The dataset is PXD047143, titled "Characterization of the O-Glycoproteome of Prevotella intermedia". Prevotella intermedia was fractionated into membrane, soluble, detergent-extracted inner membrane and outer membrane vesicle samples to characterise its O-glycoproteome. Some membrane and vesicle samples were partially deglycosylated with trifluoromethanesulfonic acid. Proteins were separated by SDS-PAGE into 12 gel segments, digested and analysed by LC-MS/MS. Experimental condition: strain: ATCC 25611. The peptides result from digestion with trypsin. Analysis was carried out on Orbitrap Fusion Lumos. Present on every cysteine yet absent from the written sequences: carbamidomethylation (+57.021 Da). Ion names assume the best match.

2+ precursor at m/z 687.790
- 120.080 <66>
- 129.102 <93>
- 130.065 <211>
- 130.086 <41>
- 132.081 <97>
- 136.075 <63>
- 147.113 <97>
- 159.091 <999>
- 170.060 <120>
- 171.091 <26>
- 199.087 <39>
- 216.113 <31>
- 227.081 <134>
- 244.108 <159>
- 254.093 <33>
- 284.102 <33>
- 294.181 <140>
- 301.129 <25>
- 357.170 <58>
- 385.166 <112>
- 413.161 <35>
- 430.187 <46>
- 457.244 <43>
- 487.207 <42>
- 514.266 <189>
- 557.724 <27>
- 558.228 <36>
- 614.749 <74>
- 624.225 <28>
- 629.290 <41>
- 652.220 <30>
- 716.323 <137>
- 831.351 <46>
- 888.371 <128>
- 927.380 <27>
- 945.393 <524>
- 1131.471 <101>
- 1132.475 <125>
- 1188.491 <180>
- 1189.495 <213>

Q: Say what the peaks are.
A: y1 = 147.113, y2 = 294.181, y3 = 457.244, y4 = 514.266, y5 = 629.290, y6 = 716.323, y7 = 831.351, y8 = 888.371, y9 = 945.393, y10 = 1131.471, y11 = 1188.491, b2 = 244.108, b3 = 430.187, b4 = 487.207, y1-H2O = 129.102, y1-NH3 = 130.086, y9-H2O = 927.380, y10-NH3++ = 557.724, a2 = 216.113, internal GWG = 301.129, F immonium = 120.080, Y immonium = 136.075, W immonium = 159.091, y10-NH3++ M+1 = 558.228, y10 M+1 = 1132.475, y11 M+1 = 1189.495

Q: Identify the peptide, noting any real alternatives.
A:
* WGWGGDSDGYFK 99%

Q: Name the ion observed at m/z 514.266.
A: For m/z 514.266, the assignment is y4: the last 4 residues (GYFK), charge 1+.

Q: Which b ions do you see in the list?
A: b2, b3 and b4.

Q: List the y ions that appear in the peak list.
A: y1, y2, y3, y4, y5, y6, y7, y8, y9, y10 and y11.

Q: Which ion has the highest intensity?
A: The ion W immonium accounts for m/z 159.091: the immonium ion of tryptophan.